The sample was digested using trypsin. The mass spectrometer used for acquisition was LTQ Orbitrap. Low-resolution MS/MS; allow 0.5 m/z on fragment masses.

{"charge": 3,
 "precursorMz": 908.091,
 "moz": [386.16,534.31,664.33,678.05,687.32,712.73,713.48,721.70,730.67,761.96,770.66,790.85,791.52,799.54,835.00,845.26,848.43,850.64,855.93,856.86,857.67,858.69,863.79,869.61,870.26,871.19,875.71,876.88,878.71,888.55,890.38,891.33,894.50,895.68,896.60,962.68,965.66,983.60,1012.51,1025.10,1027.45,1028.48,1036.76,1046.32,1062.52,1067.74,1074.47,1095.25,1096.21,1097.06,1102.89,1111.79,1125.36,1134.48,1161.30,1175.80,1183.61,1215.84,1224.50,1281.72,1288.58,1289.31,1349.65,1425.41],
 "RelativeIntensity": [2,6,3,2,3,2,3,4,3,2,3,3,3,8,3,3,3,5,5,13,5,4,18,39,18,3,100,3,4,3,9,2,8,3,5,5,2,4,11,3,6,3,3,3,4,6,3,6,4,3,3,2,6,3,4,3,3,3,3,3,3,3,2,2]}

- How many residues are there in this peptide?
  Number of residues: 27.

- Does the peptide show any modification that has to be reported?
  Yes. The peptide carries the following: phosphorylation on S18.

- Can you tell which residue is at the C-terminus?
  Lysine (K).

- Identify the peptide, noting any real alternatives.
  ESEKDPLIAAENGSGVLS(ph)DGGGGVQQK
Assignment confidence: 0.95

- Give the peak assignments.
  precursor-H3PO4+++ (875.71), y18++ (870.26), y19-H3PO4++ (856.86), y10 (1012.51), b18-H3PO4++ (890.38), b7 or b16++ (799.54), b8-H2O (894.50), y11-H3PO4 (1027.45), y22++ (1067.74), y20++ (962.68), b9 (983.60), y16++ (770.66), b25-H3PO4++ (1175.80), y11-H3PO4 M+1 (1028.48), y17++ (835.00), b8-H2O M+1 (895.68), y13 (1281.72), b24-H3PO4++ (1111.79), b13++ (678.05), b9-H2O (965.66)

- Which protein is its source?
  UDP-xylose transporter 3 (UXT3, Q8RXL8), residues 317 to 343; number of other genes with the same peptide: 2.

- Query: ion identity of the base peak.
  It is precursor-H3PO4+++ at m/z 875.71: the whole peptide after loss of phosphoric acid.

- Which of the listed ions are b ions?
  b9 and b13.